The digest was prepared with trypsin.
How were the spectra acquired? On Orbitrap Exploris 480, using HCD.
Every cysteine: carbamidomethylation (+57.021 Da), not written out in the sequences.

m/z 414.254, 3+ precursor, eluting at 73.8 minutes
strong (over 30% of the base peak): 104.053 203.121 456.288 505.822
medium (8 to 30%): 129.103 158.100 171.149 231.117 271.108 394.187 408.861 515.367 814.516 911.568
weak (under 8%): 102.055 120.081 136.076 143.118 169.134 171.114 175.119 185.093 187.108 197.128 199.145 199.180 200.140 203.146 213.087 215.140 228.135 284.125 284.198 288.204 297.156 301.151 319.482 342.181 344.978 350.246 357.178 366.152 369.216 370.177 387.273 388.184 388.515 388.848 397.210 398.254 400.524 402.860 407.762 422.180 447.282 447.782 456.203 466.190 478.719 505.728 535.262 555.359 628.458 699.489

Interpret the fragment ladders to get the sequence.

From precursor m/z 414.254 and charge 3+, the neutral mass comes to 1239.740 Da.

y series, C-terminal end first, starting from the mass of water plus a proton (19.018):
y1 175.119: +156.101 = R
y2 288.204: +113.085 = L/I
y3 387.273: +99.069 = V
y4 515.367: +128.094 = K
y5 628.458: +113.091 = L/I
y6 699.489: +71.031 = A
y7 814.516: +115.027 = D
y8 911.568: +97.052 = P
Delta mass, final y ion to intact peptide (MH+): 329.18 = a gap, not read here

That gives [329.18]PDALKVLR; these steps do not settle the rest. Each L may be isoleucine.

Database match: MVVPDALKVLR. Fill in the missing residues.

329.18: MVV, 329.177 by calculation
The whole peptide comes to 1239.737 Da, against 1239.740 measured.

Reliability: confident, 99%
Fragment matches:
104.053 → immonium M
169.134 → int(VP-CO)
171.149 → int(VV-CO)
175.119 → y1
185.093 → int(PD-CO)
197.128 → int(VP)
199.145 → int(VV)
203.121 → a2
213.087 → int(PD)
231.117 → b2
284.125 → int(PDA)
288.204 → y2
350.246 → y6++
387.273 → y3
397.210 → int(PDAL)
407.762 → y7++
447.282 → y8-H2O++
447.782 → y8-H2O++ isotope
456.288 → y8++
505.822 → y9++
515.367 → y4
555.359 → y10++
628.458 → y5
699.489 → y6
814.516 → y7
911.568 → y8